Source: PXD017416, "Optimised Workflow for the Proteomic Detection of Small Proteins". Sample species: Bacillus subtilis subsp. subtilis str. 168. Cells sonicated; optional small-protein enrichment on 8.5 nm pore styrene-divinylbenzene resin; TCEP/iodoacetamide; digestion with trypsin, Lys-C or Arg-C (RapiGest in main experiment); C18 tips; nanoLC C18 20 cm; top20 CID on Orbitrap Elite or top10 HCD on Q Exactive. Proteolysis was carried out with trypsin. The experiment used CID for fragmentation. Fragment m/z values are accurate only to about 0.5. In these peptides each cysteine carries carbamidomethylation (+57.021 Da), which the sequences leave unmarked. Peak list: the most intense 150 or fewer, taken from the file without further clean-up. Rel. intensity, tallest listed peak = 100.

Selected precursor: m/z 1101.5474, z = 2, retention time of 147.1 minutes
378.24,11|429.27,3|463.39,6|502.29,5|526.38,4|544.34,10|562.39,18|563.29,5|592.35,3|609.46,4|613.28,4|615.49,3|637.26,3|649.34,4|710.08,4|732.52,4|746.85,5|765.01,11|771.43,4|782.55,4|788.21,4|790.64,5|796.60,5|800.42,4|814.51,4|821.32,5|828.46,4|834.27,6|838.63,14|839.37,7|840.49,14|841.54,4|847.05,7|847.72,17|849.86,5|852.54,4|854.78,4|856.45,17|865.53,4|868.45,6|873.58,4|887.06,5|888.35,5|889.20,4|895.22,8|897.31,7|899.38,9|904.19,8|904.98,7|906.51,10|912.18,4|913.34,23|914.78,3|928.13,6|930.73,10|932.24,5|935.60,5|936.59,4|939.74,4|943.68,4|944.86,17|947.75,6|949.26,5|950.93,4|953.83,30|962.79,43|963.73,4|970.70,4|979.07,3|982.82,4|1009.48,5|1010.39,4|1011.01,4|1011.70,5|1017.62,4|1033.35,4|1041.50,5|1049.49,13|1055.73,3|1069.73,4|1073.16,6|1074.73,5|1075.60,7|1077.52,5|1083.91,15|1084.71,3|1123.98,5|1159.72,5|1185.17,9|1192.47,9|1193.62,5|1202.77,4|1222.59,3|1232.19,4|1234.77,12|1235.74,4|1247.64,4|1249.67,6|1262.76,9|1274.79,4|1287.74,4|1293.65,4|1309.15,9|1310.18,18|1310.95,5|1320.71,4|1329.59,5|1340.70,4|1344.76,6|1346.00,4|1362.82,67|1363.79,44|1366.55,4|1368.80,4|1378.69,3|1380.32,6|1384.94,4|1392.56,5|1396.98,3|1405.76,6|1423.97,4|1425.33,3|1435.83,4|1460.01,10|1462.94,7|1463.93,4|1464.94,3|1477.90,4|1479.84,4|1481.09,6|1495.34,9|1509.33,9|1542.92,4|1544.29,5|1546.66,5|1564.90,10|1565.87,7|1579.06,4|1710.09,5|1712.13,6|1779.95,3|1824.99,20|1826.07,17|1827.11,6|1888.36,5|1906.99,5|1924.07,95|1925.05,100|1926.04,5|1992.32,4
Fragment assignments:
378.24 y3+
840.49 y7+
1368.80 y12+
463.39 b4+
592.35 b5+
1077.52 b9+
1192.47 b10+
1249.67 b11+
1362.82 b12+
1564.90 b14+
856.45 b15++
1824.99 b16+
913.34 b16++
1924.07 b17+
935.60 y8-H2O+
1479.84 y13-H2O+
1344.76 b12-H2O+
1906.99 b17-NH3+
953.83 y8+ or b17-H2O++
962.79 b8+ or b17++
841.54 y7+ isotope
936.59 y8-H2O+ isotope
1193.62 b10+ isotope
1363.79 b12+ isotope
1565.87 b14+ isotope
1826.07 b16+ isotope
1925.05 b17+ isotope
First choice: EVFSELEKDDGITTFIVPY
Conf.: 0.99
Runners-up: -
Molecular formula: C102H152N20O34; Calculated mass: 2201.0780 Da; Precursor mass error: +1.0 ppm; Matched intensity: 44%; Bond coverage: 11 of 18; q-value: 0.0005; From protein: Sirohydrochlorin ferrochelatase (sirB, O34632); Protein's organism: Bacillus subtilis; Peptide ends: one end was not made by the enzyme; Order not shown by the fragments: E1-S4, L6-E7, K8-D9, P18-Y19